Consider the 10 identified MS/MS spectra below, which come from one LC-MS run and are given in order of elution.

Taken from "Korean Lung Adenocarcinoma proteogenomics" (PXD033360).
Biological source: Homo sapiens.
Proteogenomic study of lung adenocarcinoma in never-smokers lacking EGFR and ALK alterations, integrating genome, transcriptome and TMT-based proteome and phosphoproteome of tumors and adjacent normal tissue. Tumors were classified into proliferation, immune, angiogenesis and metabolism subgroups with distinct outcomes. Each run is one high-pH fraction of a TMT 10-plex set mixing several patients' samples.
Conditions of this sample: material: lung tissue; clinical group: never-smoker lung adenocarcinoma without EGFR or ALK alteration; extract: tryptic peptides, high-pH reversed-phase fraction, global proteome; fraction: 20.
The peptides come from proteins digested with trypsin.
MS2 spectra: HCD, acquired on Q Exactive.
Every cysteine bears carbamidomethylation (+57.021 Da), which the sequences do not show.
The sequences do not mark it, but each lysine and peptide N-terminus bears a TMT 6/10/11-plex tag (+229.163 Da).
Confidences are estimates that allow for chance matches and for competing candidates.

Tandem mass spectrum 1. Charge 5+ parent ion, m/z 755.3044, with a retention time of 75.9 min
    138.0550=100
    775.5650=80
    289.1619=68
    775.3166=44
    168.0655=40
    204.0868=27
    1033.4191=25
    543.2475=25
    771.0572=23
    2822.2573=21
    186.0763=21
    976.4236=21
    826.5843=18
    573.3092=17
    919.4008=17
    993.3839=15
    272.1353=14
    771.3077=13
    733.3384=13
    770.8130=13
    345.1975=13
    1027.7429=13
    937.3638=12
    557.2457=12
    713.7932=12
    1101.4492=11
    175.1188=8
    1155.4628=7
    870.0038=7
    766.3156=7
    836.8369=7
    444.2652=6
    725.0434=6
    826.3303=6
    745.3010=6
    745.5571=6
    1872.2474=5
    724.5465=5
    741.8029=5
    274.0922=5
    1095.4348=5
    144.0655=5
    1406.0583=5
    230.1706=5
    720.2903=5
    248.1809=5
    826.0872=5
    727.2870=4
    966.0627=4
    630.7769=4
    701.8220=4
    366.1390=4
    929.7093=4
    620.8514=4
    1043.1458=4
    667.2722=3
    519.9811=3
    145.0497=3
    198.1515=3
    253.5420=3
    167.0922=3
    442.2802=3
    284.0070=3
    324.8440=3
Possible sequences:
#1 DVECGEGHFCHDNQTCCRDNR with an N-glycan of about 876 Da, composition not settled, taking the precursor as the M+1 isotope peak [probable, 90%]
Matched peaks: 138.0550 is HexNAc fragment oxonium | 775.5650 is Y1^4+ isotope | 289.1619 is y_2 | 775.3166 is Y1^4+ | 168.0655 is HexNAc-2H2O oxonium | 204.0868 is HexNAc oxonium | 1033.4191 is Y1^3+ | 186.0763 is HexNAc-H2O oxonium | 976.4236 is b_7 | 573.3092 is b_3 | 919.4008 is b_6 | 272.1353 is y_2-NH3 | 733.3384 is b_4 | 345.1975 is b_1 | 557.2457 is b_8^2+ | 175.1188 is y_1 | 836.8369 is b_12^2+ | 444.2652 is b_2 | 724.5465 is Y0^4+ | 144.0655 is HexNAc fragment oxonium | 230.1706 is cleaved tag | 826.0872 is Y2^4+ | 630.7769 is b_9^2+ | 366.1390 is HexHexNAc oxonium

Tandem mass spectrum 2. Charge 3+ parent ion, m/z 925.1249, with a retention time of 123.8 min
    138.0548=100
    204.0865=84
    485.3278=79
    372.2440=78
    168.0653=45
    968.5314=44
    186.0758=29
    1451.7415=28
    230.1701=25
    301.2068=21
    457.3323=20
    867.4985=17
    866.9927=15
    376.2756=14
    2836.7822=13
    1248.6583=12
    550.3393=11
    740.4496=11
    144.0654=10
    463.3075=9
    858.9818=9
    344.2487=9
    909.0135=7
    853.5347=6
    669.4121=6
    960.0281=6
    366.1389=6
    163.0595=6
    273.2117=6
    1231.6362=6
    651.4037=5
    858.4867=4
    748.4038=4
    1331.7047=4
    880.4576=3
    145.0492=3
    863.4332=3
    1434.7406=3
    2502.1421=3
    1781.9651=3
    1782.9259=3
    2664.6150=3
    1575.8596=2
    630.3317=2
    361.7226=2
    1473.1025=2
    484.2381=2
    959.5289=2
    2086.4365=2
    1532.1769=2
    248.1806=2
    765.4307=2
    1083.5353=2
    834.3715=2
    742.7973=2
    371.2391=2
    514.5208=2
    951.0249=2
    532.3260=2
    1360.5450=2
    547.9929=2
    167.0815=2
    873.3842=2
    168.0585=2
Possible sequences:
#1 AAIPSALDTNSSK carrying about 1038 Da of N-glycan of unsettled composition, taking the precursor as the M+2 isotope peak [probable, 90%]
Matched peaks: 138.0548 is HexNAc fragment oxonium | 204.0865 is HexNAc oxonium | 485.3278 is b_3 | 372.2440 is b_2 | 168.0653 is HexNAc-2H2O oxonium | 968.5314 is Y1^2+ | 186.0758 is HexNAc-H2O oxonium | 230.1701 is cleaved tag | 301.2068 is b_1 | 457.3323 is a_3 | 867.4985 is Y0^2+ isotope | 866.9927 is Y0^2+ | 376.2756 is y_1 | 1248.6583 is y_10 | 550.3393 is y_3 | 740.4496 is b_6 | 144.0654 is HexNAc fragment oxonium | 463.3075 is y_2 | 344.2487 is a_2 | 853.5347 is b_7 | 669.4121 is b_5 | 366.1389 is HexHexNAc oxonium | 273.2117 is a_1 | 1231.6362 is y_10-NH3 | 651.4037 is b_5-H2O | 748.4038 is y_5-NH3 | 880.4576 is y_6 | 863.4332 is y_6-NH3 | 484.2381 is PSALD internal | 765.4307 is y_5 | 532.3260 is y_3-H2O

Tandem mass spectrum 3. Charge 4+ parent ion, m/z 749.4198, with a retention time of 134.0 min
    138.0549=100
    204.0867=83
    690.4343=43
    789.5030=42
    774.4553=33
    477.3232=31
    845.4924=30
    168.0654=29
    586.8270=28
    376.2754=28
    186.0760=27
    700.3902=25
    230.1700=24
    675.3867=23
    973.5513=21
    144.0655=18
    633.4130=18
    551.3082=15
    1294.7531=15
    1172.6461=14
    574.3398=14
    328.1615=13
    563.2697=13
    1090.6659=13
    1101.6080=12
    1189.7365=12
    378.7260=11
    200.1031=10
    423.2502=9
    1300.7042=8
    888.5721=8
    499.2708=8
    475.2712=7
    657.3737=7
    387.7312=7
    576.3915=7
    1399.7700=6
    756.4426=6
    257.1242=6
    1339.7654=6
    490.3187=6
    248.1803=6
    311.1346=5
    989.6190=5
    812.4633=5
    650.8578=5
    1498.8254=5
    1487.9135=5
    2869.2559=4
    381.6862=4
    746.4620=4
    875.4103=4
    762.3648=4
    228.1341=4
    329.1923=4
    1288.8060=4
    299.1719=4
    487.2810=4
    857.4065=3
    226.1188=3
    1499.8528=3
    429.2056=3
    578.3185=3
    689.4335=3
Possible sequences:
#1 SGTVTVAQQAQVVTTVVGGVTK with O-linked sugar of composition HexNAc2 (+406.159 Da) (unlocalised) [probable, 90%]
Matched peaks: 138.0549 is HexNAc fragment oxonium | 204.0867 is HexNAc oxonium | 690.4343 is y_5 | 789.5030 is y_6 | 774.4553 is b_6 | 477.3232 is y_2 | 845.4924 is b_7 | 168.0654 is HexNAc-2H2O oxonium | 376.2754 is y_1 | 186.0760 is HexNAc-H2O oxonium | 230.1700 is cleaved tag | 675.3867 is b_5 | 973.5513 is b_8 | 144.0655 is HexNAc fragment oxonium | 633.4130 is y_4 | 1294.7531 is Y0^2+ | 1172.6461 is b_10 | 574.3398 is b_4 | 328.1615 is AQQ internal | 1090.6659 is y_9 | 1101.6080 is b_9 | 1189.7365 is y_10 | 200.1031 is AQ internal | 1300.7042 is b_11 | 888.5721 is y_7 | 475.2712 is b_3 | 657.3737 is b_5-H2O | 576.3915 is y_3 | 1399.7700 is b_12 | 756.4426 is b_6-H2O | 257.1242 is QQ internal | 989.6190 is y_8 | 746.4620 is a_6 | 228.1341 is QV internal | 1288.8060 is y_11 | 299.1719 is VAQ internal

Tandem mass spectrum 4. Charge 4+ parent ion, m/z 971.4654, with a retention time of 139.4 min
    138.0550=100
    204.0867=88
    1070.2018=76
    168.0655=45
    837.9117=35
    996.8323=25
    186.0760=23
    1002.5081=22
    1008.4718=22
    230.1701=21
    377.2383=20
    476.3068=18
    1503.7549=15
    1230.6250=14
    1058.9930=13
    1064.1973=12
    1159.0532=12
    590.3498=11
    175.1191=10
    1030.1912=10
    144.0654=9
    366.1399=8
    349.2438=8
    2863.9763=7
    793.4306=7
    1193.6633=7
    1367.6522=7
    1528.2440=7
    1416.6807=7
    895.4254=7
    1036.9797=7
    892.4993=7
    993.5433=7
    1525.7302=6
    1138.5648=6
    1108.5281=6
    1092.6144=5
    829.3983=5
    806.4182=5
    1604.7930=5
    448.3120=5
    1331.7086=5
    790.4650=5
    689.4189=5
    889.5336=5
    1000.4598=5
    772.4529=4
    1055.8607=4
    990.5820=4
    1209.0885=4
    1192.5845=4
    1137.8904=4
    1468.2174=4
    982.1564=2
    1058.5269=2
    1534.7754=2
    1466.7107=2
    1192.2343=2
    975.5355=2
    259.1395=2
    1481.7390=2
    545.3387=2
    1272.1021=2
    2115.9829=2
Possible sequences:
#1 FVNVTVTPEDQCRPNNVCTGVLTR plus an N-glycan near 876 Da; its composition is open, taking the precursor as the M+1 isotope peak [probable, 90%]
Matched peaks: 138.0550 is HexNAc fragment oxonium | 204.0867 is HexNAc oxonium | 1070.2018 is Y1^3+ | 168.0655 is HexNAc-2H2O oxonium | 837.9117 is y_14^2+ | 186.0760 is HexNAc-H2O oxonium | 1002.5081 is y_9-NH3 | 1008.4718 is y_17^2+ | 230.1701 is cleaved tag | 377.2383 is b_1 | 476.3068 is b_2 | 1230.6250 is y_11 | 1058.9930 is y_18^2+ | 1159.0532 is y_20^2+ | 590.3498 is b_3 | 175.1191 is y_1 | 144.0654 is HexNAc fragment oxonium | 366.1399 is HexHexNAc oxonium | 349.2438 is a_1 | 895.4254 is y_15^2+ | 1108.5281 is y_19^2+ | 829.3983 is y_14-NH3^2+ | 806.4182 is y_7 | 1604.7930 is Y1^2+ | 448.3120 is a_2 | 1331.7086 is b_10 | 790.4650 is b_5 | 689.4189 is b_4 | 889.5336 is b_6 | 772.4529 is b_5-H2O | 990.5820 is b_7 | 1137.8904 is Y2^3+ | 259.1395 is y_2-NH3 | 545.3387 is y_5

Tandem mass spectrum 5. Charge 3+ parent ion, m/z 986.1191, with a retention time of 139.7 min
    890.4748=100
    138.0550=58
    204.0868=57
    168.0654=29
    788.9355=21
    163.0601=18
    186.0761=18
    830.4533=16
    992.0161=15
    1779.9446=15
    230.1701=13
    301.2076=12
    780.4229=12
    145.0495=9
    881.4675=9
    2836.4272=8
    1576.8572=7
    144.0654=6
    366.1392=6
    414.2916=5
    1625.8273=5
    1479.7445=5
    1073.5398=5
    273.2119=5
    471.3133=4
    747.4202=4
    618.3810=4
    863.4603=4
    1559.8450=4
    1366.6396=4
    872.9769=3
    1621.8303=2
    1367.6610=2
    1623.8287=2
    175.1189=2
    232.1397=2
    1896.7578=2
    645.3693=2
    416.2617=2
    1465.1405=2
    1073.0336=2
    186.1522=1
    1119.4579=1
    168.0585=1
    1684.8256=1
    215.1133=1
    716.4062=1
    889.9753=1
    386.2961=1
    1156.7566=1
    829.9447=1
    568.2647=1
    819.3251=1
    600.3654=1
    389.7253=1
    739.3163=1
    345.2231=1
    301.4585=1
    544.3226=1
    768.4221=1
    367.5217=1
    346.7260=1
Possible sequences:
#1 ALGFEN(HexNAc2Hex6)ATQALGR as its M+1 isotope [probable, 90%]
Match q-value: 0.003
Taxon: Homo sapiens
Matched peaks: 890.4748 is Y1^2+ | 138.0550 is HexNAc fragment oxonium | 204.0868 is HexNAc oxonium | 168.0654 is HexNAc-2H2O oxonium | 788.9355 is Y0^2+ | 186.0761 is HexNAc-H2O oxonium | 830.4533 is y_8 | 992.0161 is Y2^2+ | 1779.9446 is Y1 | 230.1701 is cleaved tag | 301.2076 is b_1 | 1576.8572 is Y0 | 144.0654 is HexNAc fragment oxonium | 366.1392 is HexHexNAc oxonium | 414.2916 is b_2 | 1073.5398 is Y3^2+ isotope | 273.2119 is a_1 | 471.3133 is b_3 | 747.4202 is b_5 | 618.3810 is b_4 | 175.1189 is y_1 | 232.1397 is y_2 | 645.3693 is y_6 | 416.2617 is y_4 | 1073.0336 is Y3^2+ | 215.1133 is y_2-NH3 | 716.4062 is y_7 | 386.2961 is a_2 | 600.3654 is b_4-H2O | 345.2231 is y_3 | 544.3226 is y_5

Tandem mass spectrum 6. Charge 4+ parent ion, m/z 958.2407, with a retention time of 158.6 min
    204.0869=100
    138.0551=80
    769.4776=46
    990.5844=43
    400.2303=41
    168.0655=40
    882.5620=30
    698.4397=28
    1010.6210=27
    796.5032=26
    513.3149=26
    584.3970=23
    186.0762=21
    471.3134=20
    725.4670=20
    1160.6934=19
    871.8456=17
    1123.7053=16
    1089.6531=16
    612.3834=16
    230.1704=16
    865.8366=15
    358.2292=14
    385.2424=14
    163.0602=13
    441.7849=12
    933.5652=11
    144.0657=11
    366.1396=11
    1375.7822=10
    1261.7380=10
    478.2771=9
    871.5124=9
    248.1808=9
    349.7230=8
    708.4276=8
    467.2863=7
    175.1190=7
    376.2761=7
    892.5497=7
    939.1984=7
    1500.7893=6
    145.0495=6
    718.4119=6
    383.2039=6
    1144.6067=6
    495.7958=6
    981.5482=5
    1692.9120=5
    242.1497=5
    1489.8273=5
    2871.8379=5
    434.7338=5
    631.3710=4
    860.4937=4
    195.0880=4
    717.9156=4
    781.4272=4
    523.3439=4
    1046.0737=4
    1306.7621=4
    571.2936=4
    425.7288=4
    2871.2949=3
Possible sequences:
#1 QLINALQIN(HexNAc2Hex5)NTAVGHALVLPAGR as its M+1 isotope [probable, 90%]
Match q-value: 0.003
Taxon: Homo sapiens
Matched peaks: 204.0869 is HexNAc oxonium | 138.0551 is HexNAc fragment oxonium | 769.4776 is b_5 | 990.5844 is y_10 | 400.2303 is y_4 | 168.0655 is HexNAc-2H2O oxonium | 882.5620 is b_6 | 698.4397 is b_4 | 1010.6210 is b_7 | 796.5032 is y_8 | 513.3149 is y_5 | 584.3970 is b_3 | 186.0762 is HexNAc-H2O oxonium | 471.3134 is b_2 | 725.4670 is y_7 | 1160.6934 is y_12 | 871.8456 is Y0^3+ isotope | 1123.7053 is b_8 | 1089.6531 is y_11 | 612.3834 is y_6 | 230.1704 is cleaved tag | 358.2292 is b_1 | 933.5652 is y_9 | 144.0657 is HexNAc fragment oxonium | 366.1396 is HexHexNAc oxonium | 1375.7822 is y_14 | 1261.7380 is y_13 | 871.5124 is Y0^3+ | 467.2863 is y_9^2+ | 175.1190 is y_1 | 939.1984 is Y1^3+ | 383.2039 is y_4-NH3 | 495.7958 is y_10^2+ | 242.1497 is LQ internal | 1489.8273 is y_15 | 631.3710 is y_13^2+ | 195.0880 is GH internal | 1306.7621 is Y0^2+

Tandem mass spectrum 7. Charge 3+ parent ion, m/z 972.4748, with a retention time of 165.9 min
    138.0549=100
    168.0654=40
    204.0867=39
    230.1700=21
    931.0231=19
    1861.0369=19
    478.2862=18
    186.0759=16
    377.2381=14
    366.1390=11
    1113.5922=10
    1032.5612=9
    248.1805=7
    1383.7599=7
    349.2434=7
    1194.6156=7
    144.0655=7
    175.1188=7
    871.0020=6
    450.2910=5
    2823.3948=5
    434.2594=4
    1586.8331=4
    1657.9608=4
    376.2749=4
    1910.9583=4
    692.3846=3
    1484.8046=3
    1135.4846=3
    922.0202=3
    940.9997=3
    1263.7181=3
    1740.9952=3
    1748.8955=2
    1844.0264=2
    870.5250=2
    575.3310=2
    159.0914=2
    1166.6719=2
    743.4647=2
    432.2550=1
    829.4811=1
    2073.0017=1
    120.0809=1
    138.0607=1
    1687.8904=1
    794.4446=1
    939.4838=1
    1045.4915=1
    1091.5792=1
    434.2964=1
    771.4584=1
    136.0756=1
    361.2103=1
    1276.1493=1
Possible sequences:
#1 FTPPVVN(HexNAc3Hex4)VTWLR [probable, 90%]
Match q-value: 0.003
Taxon: Homo sapiens
Matched peaks: 138.0549 is HexNAc fragment oxonium | 168.0654 is HexNAc-2H2O oxonium | 204.0867 is HexNAc oxonium | 230.1700 is cleaved tag | 931.0231 is Y1^2+ | 1861.0369 is Y1 | 478.2862 is b_2 | 186.0759 is HexNAc-H2O oxonium | 377.2381 is b_1 | 366.1390 is HexHexNAc oxonium | 1113.5922 is Y3^2+ | 1032.5612 is Y2^2+ | 349.2434 is a_1 | 1194.6156 is Y4^2+ | 144.0655 is HexNAc fragment oxonium | 175.1188 is y_1 | 450.2910 is a_2 | 1657.9608 is Y0 | 1263.7181 is y_11-H2O | 870.5250 is b_6 | 159.0914 is Imm-W | 1166.6719 is b_9-H2O | 743.4647 is a_5 | 829.4811 is Y0^2+ | 120.0809 is Imm-F | 771.4584 is b_5

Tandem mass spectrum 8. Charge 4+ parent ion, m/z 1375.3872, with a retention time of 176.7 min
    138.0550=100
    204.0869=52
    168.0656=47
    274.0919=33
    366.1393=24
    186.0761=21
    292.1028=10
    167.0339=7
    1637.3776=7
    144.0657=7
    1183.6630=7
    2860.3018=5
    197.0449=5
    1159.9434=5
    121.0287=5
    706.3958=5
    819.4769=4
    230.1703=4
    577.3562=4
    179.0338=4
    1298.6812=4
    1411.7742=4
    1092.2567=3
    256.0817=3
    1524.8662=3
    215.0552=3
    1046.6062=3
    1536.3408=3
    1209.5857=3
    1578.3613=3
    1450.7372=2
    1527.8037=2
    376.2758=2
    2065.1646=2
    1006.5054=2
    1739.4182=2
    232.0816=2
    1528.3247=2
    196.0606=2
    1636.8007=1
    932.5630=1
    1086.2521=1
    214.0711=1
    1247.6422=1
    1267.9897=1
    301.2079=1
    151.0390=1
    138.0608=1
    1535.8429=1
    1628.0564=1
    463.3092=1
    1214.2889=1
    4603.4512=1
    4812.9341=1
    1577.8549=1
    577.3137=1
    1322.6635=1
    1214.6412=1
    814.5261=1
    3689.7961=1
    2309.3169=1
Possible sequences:
#1 AFENVTDLQWLILDHNLLENSK carrying about 2426 Da of N-glycan of unsettled composition, taking the precursor as the M+2 isotope peak [probable, 90%]
Matched peaks: 138.0550 is HexNAc fragment oxonium | 204.0869 is HexNAc oxonium | 168.0656 is HexNAc-2H2O oxonium | 366.1393 is HexHexNAc oxonium | 186.0761 is HexNAc-H2O oxonium | 1637.3776 is Y1^2+ | 144.0657 is HexNAc fragment oxonium | 1183.6630 is y_8 | 706.3958 is y_4 | 819.4769 is y_5 | 230.1703 is cleaved tag | 577.3562 is y_3 | 1298.6812 is y_9 | 1411.7742 is y_10 | 1524.8662 is y_11 | 1046.6062 is y_7 | 1536.3408 is Y0^2+ isotope | 376.2758 is y_1 | 2065.1646 is y_15 | 1006.5054 is b_7 | 932.5630 is y_6 | 1247.6422 is b_9 | 301.2079 is b_1 | 1535.8429 is Y0^2+ | 463.3092 is y_2 | 577.3137 is b_3

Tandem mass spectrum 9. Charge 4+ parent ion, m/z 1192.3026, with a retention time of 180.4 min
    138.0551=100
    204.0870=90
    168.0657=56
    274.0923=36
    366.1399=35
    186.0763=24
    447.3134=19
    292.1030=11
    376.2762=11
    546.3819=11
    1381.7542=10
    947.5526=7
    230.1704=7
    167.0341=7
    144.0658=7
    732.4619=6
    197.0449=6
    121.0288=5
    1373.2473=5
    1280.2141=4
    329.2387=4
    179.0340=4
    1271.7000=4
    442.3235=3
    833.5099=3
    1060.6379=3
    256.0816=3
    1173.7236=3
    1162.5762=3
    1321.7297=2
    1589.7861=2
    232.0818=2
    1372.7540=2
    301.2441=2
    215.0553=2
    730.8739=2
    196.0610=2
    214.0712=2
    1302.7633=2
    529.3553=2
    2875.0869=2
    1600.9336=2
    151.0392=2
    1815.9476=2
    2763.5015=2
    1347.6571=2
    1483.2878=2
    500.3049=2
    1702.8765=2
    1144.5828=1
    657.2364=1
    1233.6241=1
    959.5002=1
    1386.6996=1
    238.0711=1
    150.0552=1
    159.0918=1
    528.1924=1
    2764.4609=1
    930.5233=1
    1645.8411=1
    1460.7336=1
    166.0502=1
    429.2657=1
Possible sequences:
#1 VLSN(HexNAc4Hex5NeuAc2)NSDANLELINTWVAK as its M+2 isotope [probable, 90%]
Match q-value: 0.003
Taxon: Homo sapiens
Matched peaks: 138.0551 is HexNAc fragment oxonium | 204.0870 is HexNAc oxonium | 168.0657 is HexNAc-2H2O oxonium | 274.0923 is NeuAc-H2O oxonium | 366.1399 is HexHexNAc oxonium | 186.0763 is HexNAc-H2O oxonium | 447.3134 is y_2 | 292.1030 is NeuAc oxonium | 376.2762 is y_1 | 546.3819 is y_3 | 1381.7542 is Y1^2+ | 947.5526 is y_6 | 230.1704 is cleaved tag | 144.0658 is HexNAc fragment oxonium | 732.4619 is y_4 | 1280.2141 is Y0^2+ | 329.2387 is b_1 | 442.3235 is b_2 | 833.5099 is y_5 | 1060.6379 is y_7 | 1173.7236 is y_8 | 301.2441 is a_1 | 1302.7633 is y_9 | 529.3553 is b_3 | 1600.9336 is y_12 | 1483.2878 is Y2^2+ | 1144.5828 is b_9 | 657.2364 is HexHexNAcNeuAc oxonium | 959.5002 is b_7 | 1386.6996 is b_11 | 159.0918 is Imm-W | 528.1924 is Hex2HexNAc oxonium | 930.5233 is y_6-NH3

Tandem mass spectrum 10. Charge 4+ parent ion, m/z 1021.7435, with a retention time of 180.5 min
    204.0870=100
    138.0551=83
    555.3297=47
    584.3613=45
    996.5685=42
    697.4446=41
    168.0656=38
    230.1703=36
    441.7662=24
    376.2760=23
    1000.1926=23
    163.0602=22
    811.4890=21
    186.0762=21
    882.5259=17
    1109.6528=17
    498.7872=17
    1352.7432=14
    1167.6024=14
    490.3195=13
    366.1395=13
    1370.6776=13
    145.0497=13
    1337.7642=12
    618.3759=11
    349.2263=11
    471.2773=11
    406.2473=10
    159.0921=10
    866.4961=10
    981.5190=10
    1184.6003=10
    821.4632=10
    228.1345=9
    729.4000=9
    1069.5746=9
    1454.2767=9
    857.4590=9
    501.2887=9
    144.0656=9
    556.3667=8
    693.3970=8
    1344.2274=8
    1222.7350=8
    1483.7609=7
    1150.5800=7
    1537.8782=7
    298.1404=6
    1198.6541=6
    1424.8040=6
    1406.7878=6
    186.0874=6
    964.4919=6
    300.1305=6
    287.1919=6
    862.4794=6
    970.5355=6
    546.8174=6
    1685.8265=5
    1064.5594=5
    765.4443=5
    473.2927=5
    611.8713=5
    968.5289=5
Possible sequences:
#1 GPSLLNANLLDSLWDTFQN(HexNAc2Hex6)K as its M+1 isotope [probable, 90%]
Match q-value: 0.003
Taxon: Homo sapiens
Matched peaks: 204.0870 is HexNAc oxonium | 138.0551 is HexNAc fragment oxonium | 584.3613 is b_4 | 996.5685 is b_8 | 697.4446 is b_5 | 168.0656 is HexNAc-2H2O oxonium | 230.1703 is cleaved tag | 376.2760 is y_1 | 811.4890 is b_6 | 186.0762 is HexNAc-H2O oxonium | 882.5259 is b_7 | 1109.6528 is b_9 | 1352.7432 is Y0^2+ | 1167.6024 is y_7 | 490.3195 is y_2 | 366.1395 is HexHexNAc oxonium | 1337.7642 is b_11 | 618.3759 is y_3 | 471.2773 is b_3 | 159.0921 is Imm-W | 866.4961 is y_5 | 981.5190 is y_6 | 228.1345 is LN internal | 1454.2767 is Y1^2+ | 144.0656 is HexNAc fragment oxonium | 556.3667 is a_4 | 1222.7350 is b_10 | 1150.5800 is y_7-NH3 | 1537.8782 is b_13 | 1424.8040 is b_12 | 1406.7878 is b_12-H2O | 186.0874 is NA internal | 964.4919 is y_6-NH3 | 300.1305 is NAN internal | 287.1919 is b_1 | 765.4443 is y_4 | 473.2927 is y_2-NH3